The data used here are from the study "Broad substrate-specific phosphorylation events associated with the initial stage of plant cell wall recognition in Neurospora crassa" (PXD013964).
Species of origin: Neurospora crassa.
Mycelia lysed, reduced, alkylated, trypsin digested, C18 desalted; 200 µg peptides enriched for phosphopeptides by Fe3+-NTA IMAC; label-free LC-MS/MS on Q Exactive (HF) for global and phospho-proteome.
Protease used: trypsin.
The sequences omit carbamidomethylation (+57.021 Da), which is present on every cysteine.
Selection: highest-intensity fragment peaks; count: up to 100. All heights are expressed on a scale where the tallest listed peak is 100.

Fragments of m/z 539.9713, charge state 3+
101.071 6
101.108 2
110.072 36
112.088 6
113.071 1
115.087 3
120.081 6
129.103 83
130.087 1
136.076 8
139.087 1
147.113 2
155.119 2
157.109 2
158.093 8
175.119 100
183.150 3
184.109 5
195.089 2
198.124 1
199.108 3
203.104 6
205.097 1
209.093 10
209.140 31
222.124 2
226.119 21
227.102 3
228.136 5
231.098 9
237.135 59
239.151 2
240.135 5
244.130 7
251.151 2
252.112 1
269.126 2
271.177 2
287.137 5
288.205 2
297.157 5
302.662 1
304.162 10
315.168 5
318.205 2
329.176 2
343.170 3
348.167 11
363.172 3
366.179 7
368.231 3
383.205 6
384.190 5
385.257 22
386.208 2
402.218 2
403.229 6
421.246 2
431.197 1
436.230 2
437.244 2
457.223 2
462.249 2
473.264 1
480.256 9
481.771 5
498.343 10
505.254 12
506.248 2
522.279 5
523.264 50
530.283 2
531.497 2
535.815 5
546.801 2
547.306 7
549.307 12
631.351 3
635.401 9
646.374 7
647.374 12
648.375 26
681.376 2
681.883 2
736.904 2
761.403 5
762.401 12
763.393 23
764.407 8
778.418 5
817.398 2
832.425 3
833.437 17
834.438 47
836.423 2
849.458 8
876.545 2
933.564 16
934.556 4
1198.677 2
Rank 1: KQYAGHGLQHLPLR
Reliability: secure, 99%
Alternatives: nothing close
Precursor error: +1.3 ppm
Cleavages seen: 10 of 13
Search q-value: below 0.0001
Protein match: Bifunctional purine biosynthesis protein (ad-5, Q7SDI1)
Location: 193-206
Protein's organism: Neurospora crassa
Observed mass: 1616.892 Da
Residues the ladder does not order: K1-Q2, A4-G5, L8-Q9
Peaks accounted for: {"y1": 175.12, "imm H": 110.07, "y3": 385.26, "y8": 933.56, "y4": 498.34, "y5": 635.40, "y1-NH3": 158.09, "imm Y": 136.08, "b2-H2O²⁺": 120.08, "imm Q": 101.07, "imm R-NH3": 112.09, "y9²⁺": 535.82, "b2-NH3": 240.14, "b7-NH3²⁺": 363.17, "b6²⁺": 343.17, "y3-NH3": 368.23, "b2-H2O": 239.15, "b3-H2O": 402.22, "y7": 876.55, "y1-H2O": 157.11, "y12²⁺ M+1": 681.88, "y2-NH3": 271.18, "a1": 101.11, "y12²⁺": 681.38, "y2": 288.21, "y5²⁺": 318.21, "int. HGLQ": 436.23, "y11": 1198.68, "int. GHG": 252.11}